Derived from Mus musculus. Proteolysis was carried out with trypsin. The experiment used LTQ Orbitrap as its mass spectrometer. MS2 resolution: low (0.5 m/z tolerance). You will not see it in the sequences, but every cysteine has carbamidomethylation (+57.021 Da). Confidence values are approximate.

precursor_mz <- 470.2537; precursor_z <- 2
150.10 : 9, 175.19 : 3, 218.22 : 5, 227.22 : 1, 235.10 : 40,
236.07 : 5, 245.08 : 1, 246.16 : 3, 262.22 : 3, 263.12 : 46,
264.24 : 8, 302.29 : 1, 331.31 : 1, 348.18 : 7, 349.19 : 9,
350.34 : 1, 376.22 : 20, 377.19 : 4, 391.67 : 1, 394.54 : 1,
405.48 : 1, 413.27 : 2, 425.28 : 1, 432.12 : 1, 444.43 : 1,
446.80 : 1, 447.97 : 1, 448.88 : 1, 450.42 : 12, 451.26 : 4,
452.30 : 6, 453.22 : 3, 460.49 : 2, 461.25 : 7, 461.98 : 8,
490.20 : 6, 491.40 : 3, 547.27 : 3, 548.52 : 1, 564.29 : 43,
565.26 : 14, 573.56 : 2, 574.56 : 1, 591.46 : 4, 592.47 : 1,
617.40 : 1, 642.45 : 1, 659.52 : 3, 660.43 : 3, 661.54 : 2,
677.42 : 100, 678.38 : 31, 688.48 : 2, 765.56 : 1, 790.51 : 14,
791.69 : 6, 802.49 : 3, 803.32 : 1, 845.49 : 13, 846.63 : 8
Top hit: RFSVTSSR
Assignment confidence: 95%
Close rivals: none
PTMs: none
Molecular formula: C39H66N14O13
Monoisotopic mass: 938.4934 Da
Precursor error: -0.6 ppm
Share of listed intensity explained: 11%
Bonds covered: 4 of 7
Species: Mus musculus
Order not shown by the fragments: R1-V4
Interpreted peaks:
mz,ion
450.42,y4
349.19,y3
461.25,precursor-H2O++
490.20,b4
591.46,b5
451.26,y4 13C
660.43,b6-H2O
262.22,y2
175.19,y1
350.34,y3 13C
592.47,b5 13C